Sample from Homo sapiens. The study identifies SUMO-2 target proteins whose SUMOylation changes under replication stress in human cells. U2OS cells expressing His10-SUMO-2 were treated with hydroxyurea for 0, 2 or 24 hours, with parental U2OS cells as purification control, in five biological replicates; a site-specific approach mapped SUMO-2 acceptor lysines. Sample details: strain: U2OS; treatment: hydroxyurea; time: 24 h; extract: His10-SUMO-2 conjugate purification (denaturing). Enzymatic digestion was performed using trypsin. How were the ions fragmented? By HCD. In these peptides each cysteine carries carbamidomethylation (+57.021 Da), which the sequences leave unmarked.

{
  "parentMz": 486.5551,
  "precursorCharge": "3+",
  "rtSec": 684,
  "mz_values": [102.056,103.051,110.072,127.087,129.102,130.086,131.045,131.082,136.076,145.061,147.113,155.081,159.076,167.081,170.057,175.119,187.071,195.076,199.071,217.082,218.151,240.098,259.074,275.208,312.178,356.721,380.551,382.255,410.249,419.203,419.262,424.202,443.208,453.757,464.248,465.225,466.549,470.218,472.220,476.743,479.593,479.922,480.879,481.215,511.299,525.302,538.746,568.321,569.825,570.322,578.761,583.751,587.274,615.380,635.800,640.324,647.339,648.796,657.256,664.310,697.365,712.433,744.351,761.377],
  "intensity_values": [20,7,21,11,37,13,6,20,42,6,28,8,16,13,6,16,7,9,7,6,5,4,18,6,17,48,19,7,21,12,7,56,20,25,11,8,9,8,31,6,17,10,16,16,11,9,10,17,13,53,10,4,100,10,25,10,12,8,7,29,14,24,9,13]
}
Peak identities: y1 at 175.119, y8++ at 470.218, y9++ at 538.746, y10++ at 587.274, y11++ at 635.800, y11+++ at 424.202, y12++ at 664.310, y12+++ at 443.208, b1 at 131.045, y10-NH3++ at 578.761, b2-H2O at 170.057, a1 at 103.051, precursor-NH3+++ at 480.879, Imm-E at 102.056, Imm-H at 110.072, Imm-Y at 136.076, precursor-NH3+++ isotope at 481.215
Likeliest peptide: [Carbamyl]-SGPPHRGDESGYR (99%)
Molecular formula: C59H88N22O22
Protein: Periphilin-1 (PPHLN1, Q8NEY8)
Taxon: Homo sapiens
Residues the ladder does not order: R6-Y12